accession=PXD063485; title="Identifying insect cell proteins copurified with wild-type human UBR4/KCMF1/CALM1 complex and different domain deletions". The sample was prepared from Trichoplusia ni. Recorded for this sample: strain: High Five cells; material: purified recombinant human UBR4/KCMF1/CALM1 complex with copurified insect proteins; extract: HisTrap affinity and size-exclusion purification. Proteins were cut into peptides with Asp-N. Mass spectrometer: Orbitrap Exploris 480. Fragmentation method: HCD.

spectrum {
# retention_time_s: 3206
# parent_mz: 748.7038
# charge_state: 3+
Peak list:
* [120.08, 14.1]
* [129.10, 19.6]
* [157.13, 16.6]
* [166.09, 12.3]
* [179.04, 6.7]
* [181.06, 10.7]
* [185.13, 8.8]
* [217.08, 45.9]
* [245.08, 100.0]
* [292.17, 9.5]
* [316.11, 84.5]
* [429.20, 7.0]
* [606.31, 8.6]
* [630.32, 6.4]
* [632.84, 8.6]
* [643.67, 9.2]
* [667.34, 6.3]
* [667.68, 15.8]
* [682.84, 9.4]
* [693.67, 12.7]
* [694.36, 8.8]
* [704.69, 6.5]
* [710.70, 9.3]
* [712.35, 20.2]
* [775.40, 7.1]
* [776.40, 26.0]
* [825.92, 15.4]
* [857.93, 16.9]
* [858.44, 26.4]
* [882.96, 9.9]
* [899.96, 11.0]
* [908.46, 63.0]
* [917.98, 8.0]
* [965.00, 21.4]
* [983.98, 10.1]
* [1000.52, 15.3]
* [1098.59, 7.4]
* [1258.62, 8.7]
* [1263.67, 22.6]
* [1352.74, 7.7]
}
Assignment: DEAITYKC(+57.02)PKDREGKSSLF, probable
Molecular formula: C97H154N26O33S
Calculated mass: 2243.0892 Da
Error: +0.2 ppm
Bond coverage: 8 of 18
Precursor neutral mass: 2243.090 Da
Order taken from the database: D1-E2, P9-L18
Assigned peaks: 166.09 [y(1)], 1263.67 [y(11)], 712.35 [y(12)++], 776.40 [y(13)++], 857.93 [y(14)++], 908.46 [y(15)++], 965.00 [y(16)++], 643.67 [y(16)+++], 1000.52 [y(17)++], 245.08 [b(2)], 316.11 [b(3)], 429.20 [b(4)], 217.08 [a(2)], 157.13 [int. AI-CO], 185.13 [int. AI], 292.17 [int. YK], 120.08 [imm. F], 858.44 [y(14)++ 13C]